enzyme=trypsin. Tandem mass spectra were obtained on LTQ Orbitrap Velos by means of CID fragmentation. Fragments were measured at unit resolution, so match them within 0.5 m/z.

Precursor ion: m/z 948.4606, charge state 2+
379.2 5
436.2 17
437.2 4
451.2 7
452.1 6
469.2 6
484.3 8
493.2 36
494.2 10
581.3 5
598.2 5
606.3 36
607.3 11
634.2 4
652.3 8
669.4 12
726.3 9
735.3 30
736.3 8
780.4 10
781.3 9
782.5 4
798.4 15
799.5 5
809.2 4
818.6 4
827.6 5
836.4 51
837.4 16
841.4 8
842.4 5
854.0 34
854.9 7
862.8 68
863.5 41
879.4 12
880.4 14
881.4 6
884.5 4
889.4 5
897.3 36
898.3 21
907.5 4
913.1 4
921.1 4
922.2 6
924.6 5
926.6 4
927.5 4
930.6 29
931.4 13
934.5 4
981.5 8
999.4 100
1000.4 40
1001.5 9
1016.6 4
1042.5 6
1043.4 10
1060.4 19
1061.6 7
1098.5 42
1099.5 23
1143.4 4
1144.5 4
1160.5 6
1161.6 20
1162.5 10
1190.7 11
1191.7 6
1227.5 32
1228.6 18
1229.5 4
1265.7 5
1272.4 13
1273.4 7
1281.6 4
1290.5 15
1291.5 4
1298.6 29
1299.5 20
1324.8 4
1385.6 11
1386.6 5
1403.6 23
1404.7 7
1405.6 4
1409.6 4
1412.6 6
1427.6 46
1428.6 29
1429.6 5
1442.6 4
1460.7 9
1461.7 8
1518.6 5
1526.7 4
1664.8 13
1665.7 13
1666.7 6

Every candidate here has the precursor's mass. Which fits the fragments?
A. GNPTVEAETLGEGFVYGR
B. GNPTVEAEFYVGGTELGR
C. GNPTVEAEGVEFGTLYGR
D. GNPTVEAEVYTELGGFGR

Choice D, GNPTVEAEVYTELGGFGR. Matched b and y fragment ions: 14 for A, 11 for B, 12 for C and 24 for D.

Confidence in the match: 99%
Fragment annotation:
y3	379.2
y4	436.2
y5	493.2
y6	606.3
y7	735.3
y8	836.4
y9	999.4
y10	1098.5
y11	1227.5
y12	1298.6
y13	1427.6
y14	1526.7
y16²⁺	862.8
b5	469.2
b6	598.2
b7	669.4
b8	798.4
b9	897.3
b10	1060.4
b11	1161.6
b12	1290.5
b13	1403.6
b14	1460.7
b16	1664.8
y9-H2O	981.5
y12-NH3	1281.6
y13-H2O	1409.6
y16-H2O²⁺	854.0
b5-H2O	451.2
b6-NH3	581.3
b7-NH3	652.3
b8-H2O	780.4
b9-H2O	879.4
b10-H2O	1042.5
b10-NH3	1043.4
b12-H2O	1272.4
b13-H2O	1385.6
b14-H2O	1442.6
y4 M+1	437.2
y5 M+1	494.2
y6 M+1	607.3
y7 M+1	736.3
b8 M+1	799.5
y8 M+1	837.4
b9 M+1	898.3
y9 M+1	1000.4
b10 M+1	1061.6
y10 M+1	1099.5
b11 M+1	1162.5
y11 M+1	1228.6
b12 M+1	1291.5
y12 M+1	1299.5
b13 M+1	1404.7
y13 M+1	1428.6
b14 M+1	1461.7
b16 M+1	1665.7